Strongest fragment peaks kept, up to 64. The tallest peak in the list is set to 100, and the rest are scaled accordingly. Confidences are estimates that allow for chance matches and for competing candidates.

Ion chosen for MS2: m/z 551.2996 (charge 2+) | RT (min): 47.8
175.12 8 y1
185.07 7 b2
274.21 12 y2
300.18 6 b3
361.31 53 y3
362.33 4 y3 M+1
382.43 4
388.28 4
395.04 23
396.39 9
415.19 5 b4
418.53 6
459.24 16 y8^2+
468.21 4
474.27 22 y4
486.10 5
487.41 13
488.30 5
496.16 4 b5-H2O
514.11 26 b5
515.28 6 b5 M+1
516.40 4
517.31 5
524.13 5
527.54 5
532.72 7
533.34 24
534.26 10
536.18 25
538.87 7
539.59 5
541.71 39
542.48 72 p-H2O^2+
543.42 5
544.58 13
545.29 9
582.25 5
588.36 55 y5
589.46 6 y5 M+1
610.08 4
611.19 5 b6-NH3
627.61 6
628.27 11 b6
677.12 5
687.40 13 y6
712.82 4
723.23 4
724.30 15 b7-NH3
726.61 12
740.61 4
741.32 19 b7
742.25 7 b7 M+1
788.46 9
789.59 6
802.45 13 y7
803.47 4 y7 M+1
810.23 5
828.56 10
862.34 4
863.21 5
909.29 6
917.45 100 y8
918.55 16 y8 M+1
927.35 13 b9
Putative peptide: ALDDVNLSVR
Conf.: 99%
Elemental formula: C46H80N14O17; Mass error: +1.9 ppm; Share of listed intensity explained: 62%; Cleavages seen: 8 of 9; Source protein: Putative multiple sugar transport system ATP-binding protein (SAMN02745229_01099, A0A1M5WP58); Precursor neutral mass: 1100.585 Da; Order taken from the database: A1-L2

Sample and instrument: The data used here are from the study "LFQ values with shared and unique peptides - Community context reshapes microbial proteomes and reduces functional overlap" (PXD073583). Experimental condition: medium: YCFA medium. The protease used was trypsin. Fragmented by CID. Expect fragment mass errors of up to 0.5 m/z.